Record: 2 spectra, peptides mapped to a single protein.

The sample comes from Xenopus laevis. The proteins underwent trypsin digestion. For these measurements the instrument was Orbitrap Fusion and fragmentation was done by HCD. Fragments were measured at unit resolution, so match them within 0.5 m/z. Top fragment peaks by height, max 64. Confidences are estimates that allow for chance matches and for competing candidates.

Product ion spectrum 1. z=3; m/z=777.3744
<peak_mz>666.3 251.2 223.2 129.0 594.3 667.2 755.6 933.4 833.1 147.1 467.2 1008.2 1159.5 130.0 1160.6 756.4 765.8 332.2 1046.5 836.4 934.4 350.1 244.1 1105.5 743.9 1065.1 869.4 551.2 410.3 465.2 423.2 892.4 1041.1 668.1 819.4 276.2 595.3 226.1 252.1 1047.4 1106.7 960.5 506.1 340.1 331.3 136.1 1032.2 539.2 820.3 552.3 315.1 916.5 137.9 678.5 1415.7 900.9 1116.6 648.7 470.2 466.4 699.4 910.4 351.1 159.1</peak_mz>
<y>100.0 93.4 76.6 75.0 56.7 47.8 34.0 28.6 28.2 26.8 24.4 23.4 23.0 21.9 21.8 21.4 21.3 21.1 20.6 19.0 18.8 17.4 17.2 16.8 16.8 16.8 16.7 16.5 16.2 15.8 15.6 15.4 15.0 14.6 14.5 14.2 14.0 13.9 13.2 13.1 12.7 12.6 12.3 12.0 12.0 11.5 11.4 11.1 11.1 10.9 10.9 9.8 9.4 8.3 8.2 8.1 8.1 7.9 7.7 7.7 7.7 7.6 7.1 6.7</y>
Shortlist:
1) HLVDEPQNLIKQNC[Dioxidation]DQFEK	85%
2) something unlisted	15%
Peak identities:
129.0	y1-H2O+
147.1	y1+
223.2	a2+
251.2	b2+
276.2	y2+
332.2	b3-H2O+
350.1	b3+
410.3	b7++
423.2	y3+
465.2	b4+
551.2	y4+
594.3	b5+
595.3	b5+ iso1
666.3	y5+
667.2	y5+ iso1
765.8	b13++
819.4	b7+
833.1	b14++
869.4	y14++
916.5	b8-NH3+
933.4	b8+ or y15++
1046.5	b9+
1047.4	b9+ iso1
1159.5	b10+
1415.7	b12+

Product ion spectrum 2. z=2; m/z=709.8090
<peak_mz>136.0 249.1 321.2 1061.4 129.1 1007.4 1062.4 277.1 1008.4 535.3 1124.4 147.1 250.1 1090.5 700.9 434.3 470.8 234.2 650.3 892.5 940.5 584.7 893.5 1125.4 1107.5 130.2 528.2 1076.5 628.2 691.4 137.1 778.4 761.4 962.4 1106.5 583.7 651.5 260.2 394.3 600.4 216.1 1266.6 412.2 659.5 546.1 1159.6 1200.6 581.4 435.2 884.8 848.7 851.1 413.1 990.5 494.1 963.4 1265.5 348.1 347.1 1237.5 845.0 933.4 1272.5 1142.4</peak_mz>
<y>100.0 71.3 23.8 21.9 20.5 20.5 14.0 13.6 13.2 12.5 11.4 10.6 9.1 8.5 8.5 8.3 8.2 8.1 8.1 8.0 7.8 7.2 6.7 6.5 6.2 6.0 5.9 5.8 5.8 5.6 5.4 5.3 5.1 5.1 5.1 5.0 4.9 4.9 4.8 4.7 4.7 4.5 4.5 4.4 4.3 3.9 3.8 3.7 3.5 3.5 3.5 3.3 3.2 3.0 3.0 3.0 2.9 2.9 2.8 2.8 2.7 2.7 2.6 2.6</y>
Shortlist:
1) YIC[Dioxidation]DNQDTISSK	90%
Peak identities:
129.1	y1-H2O+
147.1	y1+
216.1	y2-H2O+
234.2	y2+
249.1	a2+
260.2	b2-NH3+
277.1	b2+
321.2	y3+
412.2	b3+
434.3	y4+
535.3	y5+
628.2	y11++
650.3	y6+
700.9	precursor-H2O++
761.4	y7-NH3+
778.4	y7+
892.5	y8+
990.5	y9-NH3+
1007.4	y9+
1008.4	y9+ iso1
1124.4	y10-H2O+
1142.4	y10+
1237.5	y11-H2O+
1272.5	b11+

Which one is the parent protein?
Albumin (ALB, P02769, Bos taurus).

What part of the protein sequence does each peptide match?
YICDNQDTISSK (286-297), HLVDEPQNLIKQNCDQFEK (402-420).

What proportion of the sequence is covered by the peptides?
Sequence coverage: 31/607 residues, 5%.